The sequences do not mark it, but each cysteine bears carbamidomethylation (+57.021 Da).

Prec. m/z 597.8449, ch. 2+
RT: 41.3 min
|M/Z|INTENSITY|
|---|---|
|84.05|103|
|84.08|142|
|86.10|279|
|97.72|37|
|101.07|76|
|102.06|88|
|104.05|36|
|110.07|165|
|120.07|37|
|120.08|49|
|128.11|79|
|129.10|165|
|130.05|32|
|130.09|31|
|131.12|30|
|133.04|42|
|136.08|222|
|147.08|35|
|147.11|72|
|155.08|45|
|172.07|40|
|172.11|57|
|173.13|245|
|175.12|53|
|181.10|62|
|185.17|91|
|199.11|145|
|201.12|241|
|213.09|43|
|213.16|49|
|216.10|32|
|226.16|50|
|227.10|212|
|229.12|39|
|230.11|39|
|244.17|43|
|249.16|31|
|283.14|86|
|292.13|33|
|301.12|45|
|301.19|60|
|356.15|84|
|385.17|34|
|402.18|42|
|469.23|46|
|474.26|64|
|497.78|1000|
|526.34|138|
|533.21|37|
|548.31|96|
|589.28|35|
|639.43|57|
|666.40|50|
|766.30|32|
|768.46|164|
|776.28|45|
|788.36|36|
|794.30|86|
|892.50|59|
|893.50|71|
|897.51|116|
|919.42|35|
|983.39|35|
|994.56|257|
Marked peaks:
y1 +K 147.11
y2 +P 244.17
y3 +G 301.19
y5 +PK 526.34
y6 +L 639.43
y7 +E 768.46
y8 +E 897.51
y9 +P 994.56
y9++ 497.78
y10++ +T 548.31
b2 +VT 201.12
y1-H2O 129.10
y1-NH3 130.09
y2-H2O 226.16
a2 173.13
internal-GP 155.08
internal-TP-H2O 181.10
internal-TP 199.11
internal-PE 227.10
internal-PEE 356.15
internal-PEEL 469.23
immonium E-H2O 84.05
immonium K-NH3 84.08
immonium L/I 86.10
immonium E 102.06
Assignment: VTPEELPKGPK
Chance of being right: 99%
Modified residues: none; Theoretical neutral mass: 1193.6656 Da; Precursor mass error: +8.1 ppm; Matched intensity: 65%; Bond coverage: 9 of 10; Protein match: Rho GDP-dissociation inhibitor 3 (NEMVEDRAFT_v1g170702, A7SHH6); Location: 53-63; Taxon: Nematostella vectensis; Observed mass: 1193.675 Da; Residues the ladder does not order: P7-K8

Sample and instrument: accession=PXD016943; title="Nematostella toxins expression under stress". Sample: Nematostella vectensis. Sample details: material: whole polyps (3 females pooled); strain: North Carolina population; treatment: control (20 °C, normal conditions). Protein cleavage by trypsin. Spectra from Q Exactive, fragmentation method HCD.